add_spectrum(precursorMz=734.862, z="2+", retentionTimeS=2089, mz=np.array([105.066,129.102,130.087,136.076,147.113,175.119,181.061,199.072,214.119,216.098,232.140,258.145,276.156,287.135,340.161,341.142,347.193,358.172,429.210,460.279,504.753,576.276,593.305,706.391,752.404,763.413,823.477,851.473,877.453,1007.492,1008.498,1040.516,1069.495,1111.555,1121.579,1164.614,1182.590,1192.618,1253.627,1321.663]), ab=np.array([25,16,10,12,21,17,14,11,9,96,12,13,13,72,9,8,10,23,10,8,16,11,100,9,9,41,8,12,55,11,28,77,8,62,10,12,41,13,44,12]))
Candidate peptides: {"SQAAAYNGLPTYGR": "99%"}
Mods: none; Molecular formula: C64H97N19O21; Calculated mass: 1467.7106 Da; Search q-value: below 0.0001; From protein: Carbamoyl phosphate synthase large chain (carB, Q0RF81); Position in protein: 939-952; Observed mass: 1467.709 Da
Explained peaks: 593.305 (y5), 216.098 (b2), 1040.516 (y9), 287.135 (b3), 1111.555 (y10), 877.453 (y8), 1253.627 (y12), 763.413 (y7), 1182.590 (y11), 358.172 (b4), 175.119 (y1), 136.076 (Imm-Y), 232.140 (y2), 576.276 (y5-NH3), 199.072 (b2-NH3), 429.210 (b5), 214.119 (AAA internal), 340.161 (b4-H2O), 706.391 (y6), 341.142 (b4-NH3)

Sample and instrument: Origin (species): Frankia alni ACN14a. Sample conditions: strain: ACN14a. Proteolysis was carried out with trypsin. Data acquired on Q Exactive.